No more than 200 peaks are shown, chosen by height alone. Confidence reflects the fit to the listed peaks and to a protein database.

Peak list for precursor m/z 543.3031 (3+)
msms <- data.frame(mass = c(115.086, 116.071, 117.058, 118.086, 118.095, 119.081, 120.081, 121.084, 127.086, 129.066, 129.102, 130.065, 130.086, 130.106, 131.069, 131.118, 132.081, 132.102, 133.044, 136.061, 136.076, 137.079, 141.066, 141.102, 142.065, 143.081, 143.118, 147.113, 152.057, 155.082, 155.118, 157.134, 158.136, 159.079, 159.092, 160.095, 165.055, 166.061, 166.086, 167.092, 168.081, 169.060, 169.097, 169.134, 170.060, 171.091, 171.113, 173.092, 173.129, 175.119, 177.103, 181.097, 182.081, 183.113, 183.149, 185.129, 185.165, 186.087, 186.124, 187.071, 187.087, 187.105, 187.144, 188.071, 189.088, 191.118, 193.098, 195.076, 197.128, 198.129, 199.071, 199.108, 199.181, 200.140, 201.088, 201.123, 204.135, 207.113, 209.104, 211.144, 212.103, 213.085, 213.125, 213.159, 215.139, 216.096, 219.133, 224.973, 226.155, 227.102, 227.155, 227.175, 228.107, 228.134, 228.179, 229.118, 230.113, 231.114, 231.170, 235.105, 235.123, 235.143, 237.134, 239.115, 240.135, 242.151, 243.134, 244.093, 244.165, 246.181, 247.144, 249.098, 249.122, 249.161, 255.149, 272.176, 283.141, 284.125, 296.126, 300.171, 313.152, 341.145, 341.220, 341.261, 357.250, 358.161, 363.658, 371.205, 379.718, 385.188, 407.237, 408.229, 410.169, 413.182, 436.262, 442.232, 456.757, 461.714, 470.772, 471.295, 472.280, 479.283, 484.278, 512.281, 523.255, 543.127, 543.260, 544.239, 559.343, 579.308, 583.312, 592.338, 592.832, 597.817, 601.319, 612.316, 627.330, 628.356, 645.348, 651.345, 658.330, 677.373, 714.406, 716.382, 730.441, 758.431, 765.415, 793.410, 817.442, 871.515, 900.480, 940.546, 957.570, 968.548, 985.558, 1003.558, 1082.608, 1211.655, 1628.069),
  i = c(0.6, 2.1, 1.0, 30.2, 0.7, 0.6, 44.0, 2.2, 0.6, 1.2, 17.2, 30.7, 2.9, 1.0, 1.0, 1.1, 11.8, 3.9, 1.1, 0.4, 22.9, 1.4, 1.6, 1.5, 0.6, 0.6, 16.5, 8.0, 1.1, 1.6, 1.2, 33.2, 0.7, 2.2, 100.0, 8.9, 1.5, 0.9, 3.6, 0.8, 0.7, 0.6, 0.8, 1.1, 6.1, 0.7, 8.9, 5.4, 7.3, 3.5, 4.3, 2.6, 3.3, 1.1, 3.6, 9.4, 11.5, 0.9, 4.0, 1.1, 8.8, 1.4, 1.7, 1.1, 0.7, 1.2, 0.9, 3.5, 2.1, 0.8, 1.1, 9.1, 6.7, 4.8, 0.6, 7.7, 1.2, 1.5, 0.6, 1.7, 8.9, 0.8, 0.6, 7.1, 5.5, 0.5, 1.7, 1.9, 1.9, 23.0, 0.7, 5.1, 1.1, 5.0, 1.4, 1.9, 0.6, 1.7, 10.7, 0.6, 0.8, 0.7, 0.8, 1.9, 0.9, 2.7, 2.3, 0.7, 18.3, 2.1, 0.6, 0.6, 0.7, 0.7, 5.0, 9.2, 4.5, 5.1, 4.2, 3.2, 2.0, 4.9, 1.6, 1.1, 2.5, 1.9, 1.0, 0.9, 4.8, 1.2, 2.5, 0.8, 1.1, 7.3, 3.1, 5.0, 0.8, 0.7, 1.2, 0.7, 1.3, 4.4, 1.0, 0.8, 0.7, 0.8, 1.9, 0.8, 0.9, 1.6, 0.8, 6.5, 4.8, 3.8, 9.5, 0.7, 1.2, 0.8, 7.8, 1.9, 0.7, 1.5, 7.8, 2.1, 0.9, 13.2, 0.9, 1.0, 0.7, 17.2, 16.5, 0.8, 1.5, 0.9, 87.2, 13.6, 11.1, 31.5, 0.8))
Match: AVVHTHLLNPEWLV
Match probability: 0.99
Other candidates: none close
Elemental formula: C77H118N20O19
Monoisotopic mass: 1626.8882 Da
Precursor error: -0.5 ppm
Intensity explained: 49%
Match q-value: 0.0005
Stretches of unproven order: A1-V2, V3-H4, T5-H6
Fragment annotation:
mz,ion
118.086,y1
231.170,y2
171.113,b2
407.237,b4
645.348,b6
758.431,b7
379.718,b7++
871.515,b8
436.262,b8++
985.558,b9
1082.608,b10
1211.655,b11
213.159,y2-H2O
627.330,b6-H2O
484.278,b9-H2O++
597.817,b11-NH3++
143.118,a2
730.441,a7
199.108,int PE-CO
199.181,int LL-CO
200.140,int LN-CO
212.103,int NP
227.102,int PE
227.175,int LL
228.134,int LN
237.134,int VH
239.115,int HT
272.176,int WL-CO
300.171,int WL
341.145,int NPE
341.220,int LLN
413.182,int PEW
159.092,imm W
160.095,imm W M+1
228.107,int PE M+1
228.179,int LL M+1

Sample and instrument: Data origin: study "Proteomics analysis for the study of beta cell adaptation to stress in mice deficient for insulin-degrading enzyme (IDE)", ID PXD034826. Material from Mus musculus was analysed. Peptides were generated by digestion with trypsin. Instrument of acquisition: timsTOF. Fragment m/z values are singly charged equivalents where a charge could be assigned, and as recorded otherwise.